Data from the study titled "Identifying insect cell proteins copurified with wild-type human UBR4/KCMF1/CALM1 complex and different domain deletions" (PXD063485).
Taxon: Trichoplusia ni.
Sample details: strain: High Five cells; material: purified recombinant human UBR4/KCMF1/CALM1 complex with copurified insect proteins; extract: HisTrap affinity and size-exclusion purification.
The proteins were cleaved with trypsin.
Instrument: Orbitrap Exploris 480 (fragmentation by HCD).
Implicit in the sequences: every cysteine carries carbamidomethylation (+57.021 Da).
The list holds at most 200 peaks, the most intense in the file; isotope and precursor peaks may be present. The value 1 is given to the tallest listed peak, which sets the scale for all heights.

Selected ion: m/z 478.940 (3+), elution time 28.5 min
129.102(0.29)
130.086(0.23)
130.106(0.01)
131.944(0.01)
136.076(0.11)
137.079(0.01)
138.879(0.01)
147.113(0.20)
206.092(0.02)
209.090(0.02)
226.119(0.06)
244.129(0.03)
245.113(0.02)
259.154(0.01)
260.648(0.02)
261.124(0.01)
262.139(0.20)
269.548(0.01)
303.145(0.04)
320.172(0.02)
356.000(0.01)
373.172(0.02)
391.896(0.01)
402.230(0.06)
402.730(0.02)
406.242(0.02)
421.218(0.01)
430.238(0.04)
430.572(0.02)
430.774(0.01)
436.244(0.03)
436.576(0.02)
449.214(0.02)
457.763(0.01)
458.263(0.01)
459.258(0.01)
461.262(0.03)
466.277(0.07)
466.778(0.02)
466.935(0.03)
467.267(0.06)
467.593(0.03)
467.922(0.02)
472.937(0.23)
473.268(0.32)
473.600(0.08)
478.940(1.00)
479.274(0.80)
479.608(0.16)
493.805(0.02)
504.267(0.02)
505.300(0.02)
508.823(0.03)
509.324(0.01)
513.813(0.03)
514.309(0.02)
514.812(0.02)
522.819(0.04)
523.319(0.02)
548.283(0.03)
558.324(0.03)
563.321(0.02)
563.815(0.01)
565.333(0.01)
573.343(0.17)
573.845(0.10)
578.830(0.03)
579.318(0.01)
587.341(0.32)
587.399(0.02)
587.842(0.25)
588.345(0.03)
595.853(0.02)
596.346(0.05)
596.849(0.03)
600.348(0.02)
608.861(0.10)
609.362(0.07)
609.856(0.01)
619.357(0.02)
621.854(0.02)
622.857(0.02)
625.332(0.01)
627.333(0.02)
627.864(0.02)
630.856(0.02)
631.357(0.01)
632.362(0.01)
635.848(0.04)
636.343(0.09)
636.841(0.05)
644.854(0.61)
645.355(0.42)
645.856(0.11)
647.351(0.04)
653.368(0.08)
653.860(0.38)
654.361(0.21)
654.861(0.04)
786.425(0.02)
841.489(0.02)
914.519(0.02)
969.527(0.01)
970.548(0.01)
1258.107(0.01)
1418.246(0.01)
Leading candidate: YREVVRKLEDK
ID confidence: secure, 99%
Mods: none
Chemical formula: C63H107N19O19
Calculated monoisotopic mass: 1433.7991 Da
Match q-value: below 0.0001
Source protein: Large ribosomal subunit protein uL13 (LOC113507777, A0A7E5X019)
Neutral mass: 1433.798 Da
Residues whose order the peaks leave open: Y1-R2
Marked peaks: 147.113: y1, 262.139: y2, 504.267: y4, 632.362: y5, 493.805: y8²⁺, 558.324: y9²⁺, 320.172: b2, 449.214: b3, 548.283: b4, 647.351: b5, 402.230: b6²⁺, 466.277: b7²⁺, 522.819: b8²⁺, 587.341: b9²⁺, 644.854: b10²⁺, 129.102: y1-H2O, 130.086: y1-NH3, 244.129: y2-H2O, 245.113: y2-NH3, 373.172: y3-H2O, 627.864: y10-NH3²⁺, 303.145: b2-NH3, 786.425: b6-NH3, 914.519: b7-NH3, 457.763: b7-NH3²⁺, 513.813: b8-H2O²⁺, 578.830: b9-NH3²⁺, 635.848: b10-H2O²⁺, 636.343: b10-NH3²⁺, 421.218: a3, 619.357: a5, 472.937: precursor-H2O³⁺, 473.268: precursor-NH3³⁺, 478.940: precursor³⁺, 136.076: imm. Y, 130.106: y1-H2O isotope, 137.079: imm. Y isotope, 402.730: b6²⁺ isotope, 458.263: b7-NH3²⁺ isotope, 466.778: b7²⁺ isotope, 473.600: precursor-NH3³⁺ isotope, 479.274: precursor³⁺ isotope, 479.608: precursor³⁺ 2nd isotope, 523.319: b8²⁺ isotope, 587.842: b9²⁺ isotope, 588.345: b9²⁺ 2nd isotope, 636.841: b10-NH3²⁺ isotope, 645.355: b10²⁺ isotope, 645.856: b10²⁺ 2nd isotope